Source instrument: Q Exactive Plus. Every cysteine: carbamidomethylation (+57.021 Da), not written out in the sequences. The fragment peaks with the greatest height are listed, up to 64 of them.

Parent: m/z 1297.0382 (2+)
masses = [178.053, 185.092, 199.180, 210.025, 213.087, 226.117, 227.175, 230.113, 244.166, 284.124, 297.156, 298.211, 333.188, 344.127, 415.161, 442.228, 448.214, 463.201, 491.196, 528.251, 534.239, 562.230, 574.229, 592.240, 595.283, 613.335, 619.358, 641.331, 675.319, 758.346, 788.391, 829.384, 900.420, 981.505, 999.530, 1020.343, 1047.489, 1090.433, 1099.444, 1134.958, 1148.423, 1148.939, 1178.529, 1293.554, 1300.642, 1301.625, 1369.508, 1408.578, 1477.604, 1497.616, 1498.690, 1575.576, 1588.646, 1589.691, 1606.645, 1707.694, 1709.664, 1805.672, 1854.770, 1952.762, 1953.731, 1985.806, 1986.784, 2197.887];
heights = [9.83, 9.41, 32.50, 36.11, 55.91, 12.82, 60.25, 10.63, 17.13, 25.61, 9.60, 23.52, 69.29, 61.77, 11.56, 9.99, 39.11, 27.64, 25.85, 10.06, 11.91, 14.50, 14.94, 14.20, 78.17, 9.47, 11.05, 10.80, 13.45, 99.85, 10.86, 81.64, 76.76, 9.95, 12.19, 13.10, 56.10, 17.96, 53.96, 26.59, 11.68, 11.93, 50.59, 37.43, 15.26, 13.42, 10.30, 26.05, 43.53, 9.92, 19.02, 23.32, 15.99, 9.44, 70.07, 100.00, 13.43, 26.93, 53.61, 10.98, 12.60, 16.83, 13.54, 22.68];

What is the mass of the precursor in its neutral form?
Take the m/z, subtract 1.00728, multiply what remains by 2, and you get 2592.062 Da.

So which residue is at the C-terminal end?
It is arginine (R).

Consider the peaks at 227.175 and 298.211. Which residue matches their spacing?
Between the peaks lies a gap of 71.036, matching alanine (A), for which the residue mass is 71.037.

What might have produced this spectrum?
1. ILAPDMFTES[Phospho]DDMFAAYFDSAR (99%)

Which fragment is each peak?
mz,ion
333.188,y3
448.214,y4
595.283,y5
758.346,y6
829.384,y7
900.420,y8
1047.489,y9
1178.529,y10
1293.554,y11
1408.578,y12
1575.576,y13
1805.672,y15
1148.423,y19++
227.175,b2
298.211,b3
641.331,b6
1477.604,y13-H3PO4
1606.645,y14-H3PO4
1707.694,y15-H3PO4
1854.770,y16-H3PO4
1985.806,y17-H3PO4
2197.887,y19-H3PO4
1099.444,y19-H3PO4++
1134.958,y20-H3PO4++
199.180,a2
613.335,a6
185.092,internal PD-CO
213.087,internal PD
284.124,internal APD
344.127,internal PDM
415.161,internal APDM
491.196,internal PDMF
592.240,internal PDMFT
1148.939,y19++ isotope
1986.784,y17-H3PO4 isotope

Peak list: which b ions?
b2, b3 and b6.